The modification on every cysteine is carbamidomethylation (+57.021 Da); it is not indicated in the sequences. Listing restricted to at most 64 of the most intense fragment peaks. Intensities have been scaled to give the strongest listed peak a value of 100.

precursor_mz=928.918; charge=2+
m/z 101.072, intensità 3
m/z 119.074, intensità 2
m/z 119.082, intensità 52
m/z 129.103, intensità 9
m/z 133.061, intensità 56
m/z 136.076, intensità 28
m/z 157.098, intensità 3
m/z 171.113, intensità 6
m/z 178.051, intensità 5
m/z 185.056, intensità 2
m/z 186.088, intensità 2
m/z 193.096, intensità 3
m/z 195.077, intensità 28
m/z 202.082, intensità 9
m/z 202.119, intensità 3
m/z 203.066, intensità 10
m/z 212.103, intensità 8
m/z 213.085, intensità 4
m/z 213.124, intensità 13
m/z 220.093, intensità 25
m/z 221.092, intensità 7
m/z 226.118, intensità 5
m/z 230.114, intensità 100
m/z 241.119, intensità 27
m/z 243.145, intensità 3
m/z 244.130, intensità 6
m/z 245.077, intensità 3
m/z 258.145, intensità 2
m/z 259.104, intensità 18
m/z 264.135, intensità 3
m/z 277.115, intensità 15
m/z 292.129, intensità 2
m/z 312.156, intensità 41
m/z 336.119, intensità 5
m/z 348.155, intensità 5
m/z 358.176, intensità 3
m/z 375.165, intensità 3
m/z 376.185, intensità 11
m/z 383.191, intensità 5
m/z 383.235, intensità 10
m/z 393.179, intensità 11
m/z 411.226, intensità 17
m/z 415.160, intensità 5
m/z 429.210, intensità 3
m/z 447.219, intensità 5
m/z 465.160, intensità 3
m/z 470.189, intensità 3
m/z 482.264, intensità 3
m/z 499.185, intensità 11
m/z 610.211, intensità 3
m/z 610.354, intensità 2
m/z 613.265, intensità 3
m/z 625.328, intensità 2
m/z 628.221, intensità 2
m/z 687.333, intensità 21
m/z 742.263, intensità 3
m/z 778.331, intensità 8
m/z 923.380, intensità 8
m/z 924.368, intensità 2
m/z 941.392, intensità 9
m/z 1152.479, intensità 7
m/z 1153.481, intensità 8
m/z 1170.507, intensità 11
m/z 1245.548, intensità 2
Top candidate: TQYGYDENKAPE[+14.0157]AVGSN (high, 90%)
Formula: C79H117N21O31
Theoretical neutral mass: 1855.8224 Da
Intensity explained: 76%
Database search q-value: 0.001
Protein match: ACB domain-containing protein (NCU06346, Q7S9W0)
Position in protein: 85-101
Measured neutral mass: 1855.821 Da
Matched peaks: 101.07 = imm. Q | 129.10 = internal VG-CO | 133.06 = y1 | 136.08 = imm. Y | 157.10 = internal VG | 171.11 = internal AV | 193.10 = internal YG-CO | 202.08 = y2-H2O | 202.12 = a2 | 203.07 = y2-NH3 | 212.10 = b2-H2O | 213.09 = b2-NH3 | 213.12 = internal PE[+14.0157]-CO | 220.09 = y2 | 221.09 = internal YG | 226.12 = internal VGS-H2O | 230.11 = b2 | 241.12 = internal PE[+14.0157] | 243.15 = internal NK | 244.13 = internal VGS | 245.08 = internal DE | 259.10 = y3-H2O | 264.14 = internal QY-CO | 277.12 = y3 | 292.13 = internal QY | 312.16 = internal APE[+14.0157] | 336.12 = internal GYD | 358.18 = y4-H2O | 375.17 = b3-H2O | 376.19 = y4 | 383.19 = internal APE[+14.0157]A | 393.18 = b3 | 411.23 = internal PE[+14.0157]AV | 429.21 = y5-H2O | 447.22 = y5 | 465.16 = internal GYDE | 499.19 = internal YGYD | 613.27 = b5 | 687.33 = y7 | 1153.48 = b10-NH3 | 1170.51 = b10

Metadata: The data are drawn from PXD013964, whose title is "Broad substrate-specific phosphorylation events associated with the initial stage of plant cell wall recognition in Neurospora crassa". The origin of the sample is Neurospora crassa. For digestion, trypsin was used. MS/MS acquired on Q Exactive.